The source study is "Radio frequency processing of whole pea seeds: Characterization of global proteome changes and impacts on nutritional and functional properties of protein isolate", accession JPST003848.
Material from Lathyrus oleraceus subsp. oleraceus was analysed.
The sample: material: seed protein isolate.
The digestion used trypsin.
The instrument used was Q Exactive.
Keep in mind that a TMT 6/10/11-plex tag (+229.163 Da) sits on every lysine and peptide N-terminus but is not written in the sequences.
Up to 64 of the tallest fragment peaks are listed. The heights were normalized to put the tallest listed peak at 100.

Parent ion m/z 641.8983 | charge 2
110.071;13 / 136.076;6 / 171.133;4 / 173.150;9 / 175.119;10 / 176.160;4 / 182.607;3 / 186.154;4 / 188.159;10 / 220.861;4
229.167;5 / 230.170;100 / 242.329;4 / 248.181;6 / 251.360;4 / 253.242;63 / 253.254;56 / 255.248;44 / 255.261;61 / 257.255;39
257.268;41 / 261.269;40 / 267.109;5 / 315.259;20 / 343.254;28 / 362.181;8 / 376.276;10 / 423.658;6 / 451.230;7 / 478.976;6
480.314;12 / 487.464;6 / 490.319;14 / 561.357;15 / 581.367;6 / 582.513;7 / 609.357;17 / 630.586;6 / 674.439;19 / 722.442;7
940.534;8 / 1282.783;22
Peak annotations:
- 376.276: y1
- 490.319: y2
- 561.357: y3
- 674.439: y4
- 940.534: y6
- 343.254: b1
- 480.314: b2
- 609.357: b3
- 722.442: b4
- 315.259: a1
- 581.367: a3
- 1282.783: parent
- 451.230: internal HELA
- 110.071: H immonium
- 230.170: cleaved tag
Peptide candidates:
- LHELANK, near certain
Error: +0.8 ppm
Backbone bonds with an ion: 6 of 6
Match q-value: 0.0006
Measured neutral mass: 1281.782 Da
Residues whose order the peaks leave open: none